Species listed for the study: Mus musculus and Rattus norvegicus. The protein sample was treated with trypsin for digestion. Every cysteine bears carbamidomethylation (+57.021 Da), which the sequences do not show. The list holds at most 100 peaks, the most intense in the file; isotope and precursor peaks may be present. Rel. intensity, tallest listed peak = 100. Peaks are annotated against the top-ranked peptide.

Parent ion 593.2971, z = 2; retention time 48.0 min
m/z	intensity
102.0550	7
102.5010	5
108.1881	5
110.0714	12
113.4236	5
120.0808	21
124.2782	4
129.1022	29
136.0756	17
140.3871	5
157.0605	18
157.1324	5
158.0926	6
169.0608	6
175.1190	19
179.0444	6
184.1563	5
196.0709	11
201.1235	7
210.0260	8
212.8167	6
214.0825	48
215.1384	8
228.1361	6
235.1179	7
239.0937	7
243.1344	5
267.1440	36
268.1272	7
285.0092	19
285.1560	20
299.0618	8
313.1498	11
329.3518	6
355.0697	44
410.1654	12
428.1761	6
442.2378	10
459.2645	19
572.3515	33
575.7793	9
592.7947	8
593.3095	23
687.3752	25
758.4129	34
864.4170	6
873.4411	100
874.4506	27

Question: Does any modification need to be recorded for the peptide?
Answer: Yes (formylation on the N-terminus).

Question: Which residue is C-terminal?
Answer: Arginine, symbol R.

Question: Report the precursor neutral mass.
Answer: Neutral mass: 1184.580 Da; formula: (m/z − 1.00728) × 2.

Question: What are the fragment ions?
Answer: y1 175.1190, y4 459.2645, y5 572.3515, y6 687.3752, y7 758.4129, y8 873.4411, b1 157.0605, b2 214.0825, b3 313.1498, b4 428.1761, y1-NH3 158.0926, y4-NH3 442.2378, b2-H2O 196.0709, b4-H2O 410.1654, a3 285.1560, IN internal 228.1361, y8 M+1 874.4506

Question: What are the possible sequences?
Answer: [Formyl]-QGVDADINGLR
Confidence: strong, 90%
Next best: nothing close

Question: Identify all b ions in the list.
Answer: b1, b2, b3 and b4.

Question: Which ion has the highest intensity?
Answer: m/z 873.4411 is labelled y8, which refers to the last 8 residues (DADINGLR), charge 1+.